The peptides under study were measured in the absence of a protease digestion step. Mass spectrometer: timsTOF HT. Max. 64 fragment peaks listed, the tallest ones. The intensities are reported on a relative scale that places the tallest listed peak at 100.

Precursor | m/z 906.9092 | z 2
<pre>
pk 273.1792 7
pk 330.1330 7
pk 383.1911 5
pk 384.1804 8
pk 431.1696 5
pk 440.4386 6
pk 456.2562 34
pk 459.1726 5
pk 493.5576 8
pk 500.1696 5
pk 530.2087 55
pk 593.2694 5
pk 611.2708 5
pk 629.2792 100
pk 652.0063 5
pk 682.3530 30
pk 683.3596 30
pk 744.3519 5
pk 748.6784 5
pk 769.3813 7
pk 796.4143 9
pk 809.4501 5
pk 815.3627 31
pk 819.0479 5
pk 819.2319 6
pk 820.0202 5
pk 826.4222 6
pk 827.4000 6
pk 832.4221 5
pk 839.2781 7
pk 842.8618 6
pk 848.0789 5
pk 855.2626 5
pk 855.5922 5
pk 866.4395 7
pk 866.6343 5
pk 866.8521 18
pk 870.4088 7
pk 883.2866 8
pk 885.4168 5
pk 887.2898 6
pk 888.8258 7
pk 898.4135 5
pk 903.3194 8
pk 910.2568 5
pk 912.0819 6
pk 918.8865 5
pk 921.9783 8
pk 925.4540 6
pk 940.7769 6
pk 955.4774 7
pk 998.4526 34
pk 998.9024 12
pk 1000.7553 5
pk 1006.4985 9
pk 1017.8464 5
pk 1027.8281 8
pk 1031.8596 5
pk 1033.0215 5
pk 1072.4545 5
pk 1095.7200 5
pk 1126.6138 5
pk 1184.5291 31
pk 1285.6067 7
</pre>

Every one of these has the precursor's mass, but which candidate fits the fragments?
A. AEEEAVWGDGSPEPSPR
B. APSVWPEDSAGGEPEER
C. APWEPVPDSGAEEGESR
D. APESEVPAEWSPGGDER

Candidate A, AEEEAVWGDGSPEPSPR.

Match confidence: high
Fragment matches:
| m/z | ion |
|---|---|
| 330.13 | b3 |
| 456.26 | y4 |
| 459.17 | b4 |
| 530.21 | b5 |
| 611.27 | b6-H2O |
| 629.28 | b6 |
| 682.35 | y6 |
| 769.38 | y7 |
| 815.36 | b7 |
| 998.45 | y10 |
| 1184.53 | y11 |